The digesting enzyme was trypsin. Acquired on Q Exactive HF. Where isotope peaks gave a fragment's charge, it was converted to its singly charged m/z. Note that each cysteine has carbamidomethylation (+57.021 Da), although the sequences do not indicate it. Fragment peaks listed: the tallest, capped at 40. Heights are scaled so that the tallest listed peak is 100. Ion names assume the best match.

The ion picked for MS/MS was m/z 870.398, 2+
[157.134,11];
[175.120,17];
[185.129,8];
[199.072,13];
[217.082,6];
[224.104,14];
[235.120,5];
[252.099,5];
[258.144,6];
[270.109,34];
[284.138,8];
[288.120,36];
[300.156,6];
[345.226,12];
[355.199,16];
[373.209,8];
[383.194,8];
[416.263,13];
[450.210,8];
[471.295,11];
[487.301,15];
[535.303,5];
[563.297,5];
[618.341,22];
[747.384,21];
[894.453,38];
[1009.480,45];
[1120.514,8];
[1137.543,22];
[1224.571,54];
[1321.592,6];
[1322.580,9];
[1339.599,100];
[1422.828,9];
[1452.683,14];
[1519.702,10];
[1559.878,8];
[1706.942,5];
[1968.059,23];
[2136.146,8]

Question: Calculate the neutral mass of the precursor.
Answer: It is 1738.781 Da, since (m/z − 1.00728) × 2 gives that value.

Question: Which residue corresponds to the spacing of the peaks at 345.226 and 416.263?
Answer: A difference of 71.037 is observed; it matches alanine (A), residue mass 71.037.

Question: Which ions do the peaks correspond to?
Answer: y(1) +R (175.120); y(3) +GL (345.226); y(4) +A (416.263); y(5) +A (487.301); y(6) +M (618.341); y(7) +E (747.384); y(8) +F (894.453); y(9) +D (1009.480); y(10) +Q (1137.543); y(11) +S (1224.571); y(12) +D (1339.599); y(13) +I (1452.683); b(2) +ES (217.082); b(3) +A (288.120); y(10)-NH3 (1120.514); y(12)-H2O (1321.592); y(12)-NH3 (1322.580); b(2)-H2O (199.072); b(3)-H2O (270.109); b(4)-H2O (383.194); AI-CO internal (157.134); AI internal (185.129); AID internal (300.156)

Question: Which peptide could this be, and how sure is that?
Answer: ESAIDSQDFEMAAGLR
Certainty: 0.99